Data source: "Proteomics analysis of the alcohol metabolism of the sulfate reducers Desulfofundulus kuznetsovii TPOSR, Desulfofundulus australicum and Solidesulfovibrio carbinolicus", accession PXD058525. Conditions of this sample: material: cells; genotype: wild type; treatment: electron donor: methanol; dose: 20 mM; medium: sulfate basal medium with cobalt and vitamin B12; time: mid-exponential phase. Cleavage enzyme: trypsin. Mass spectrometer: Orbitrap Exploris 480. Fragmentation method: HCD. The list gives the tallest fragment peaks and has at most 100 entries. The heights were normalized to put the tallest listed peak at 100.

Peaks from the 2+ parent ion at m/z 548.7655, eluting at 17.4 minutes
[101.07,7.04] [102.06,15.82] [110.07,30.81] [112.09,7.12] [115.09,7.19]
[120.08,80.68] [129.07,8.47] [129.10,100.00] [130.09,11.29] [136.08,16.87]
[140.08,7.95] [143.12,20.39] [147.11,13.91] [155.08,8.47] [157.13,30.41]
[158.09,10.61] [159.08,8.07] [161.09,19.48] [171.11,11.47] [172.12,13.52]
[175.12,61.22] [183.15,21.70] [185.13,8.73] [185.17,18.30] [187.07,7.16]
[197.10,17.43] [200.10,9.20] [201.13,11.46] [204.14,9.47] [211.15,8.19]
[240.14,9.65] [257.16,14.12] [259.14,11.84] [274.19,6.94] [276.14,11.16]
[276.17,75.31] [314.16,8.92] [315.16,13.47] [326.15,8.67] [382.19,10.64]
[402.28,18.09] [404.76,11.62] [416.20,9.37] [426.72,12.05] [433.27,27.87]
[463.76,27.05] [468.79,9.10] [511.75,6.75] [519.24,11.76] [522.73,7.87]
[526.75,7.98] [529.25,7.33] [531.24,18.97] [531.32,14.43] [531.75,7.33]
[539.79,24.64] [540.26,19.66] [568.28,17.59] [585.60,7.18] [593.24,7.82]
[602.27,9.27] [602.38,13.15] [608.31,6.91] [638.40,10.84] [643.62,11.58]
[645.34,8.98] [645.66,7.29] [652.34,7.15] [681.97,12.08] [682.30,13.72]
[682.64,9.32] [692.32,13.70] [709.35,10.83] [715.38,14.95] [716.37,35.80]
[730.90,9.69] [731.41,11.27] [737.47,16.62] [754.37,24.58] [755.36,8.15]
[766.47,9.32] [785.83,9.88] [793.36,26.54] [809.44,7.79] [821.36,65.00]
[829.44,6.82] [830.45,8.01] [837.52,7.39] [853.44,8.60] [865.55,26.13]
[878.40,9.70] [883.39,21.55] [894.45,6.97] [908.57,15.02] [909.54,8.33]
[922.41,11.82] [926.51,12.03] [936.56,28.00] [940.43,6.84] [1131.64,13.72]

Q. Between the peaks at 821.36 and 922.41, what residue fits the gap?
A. The match is threonine (T): gap 101.05, residue mass 101.05.

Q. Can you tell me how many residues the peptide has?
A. The peptide is 8 residues long.

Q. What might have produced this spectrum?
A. GREWYETR
Probability correct: 99%

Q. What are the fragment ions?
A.
mz,ion
276.17,y2
821.36,b6
175.12,y1
793.36,a6
754.37,y5
883.39,y6
568.28,y4
197.10,b2-NH3
136.08,imm Y
102.06,imm E
692.32,b5
259.14,y2-NH3
922.41,b7
158.09,y1-NH3
326.15,b3-NH3
529.25,b4
112.09,imm R-NH3
511.75,y7-NH3++

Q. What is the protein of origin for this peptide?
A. Arsenical-resistance protein (arsB, A0A4P6HFD2, Solidesulfovibrio carbinolicus), residues 215 to 222.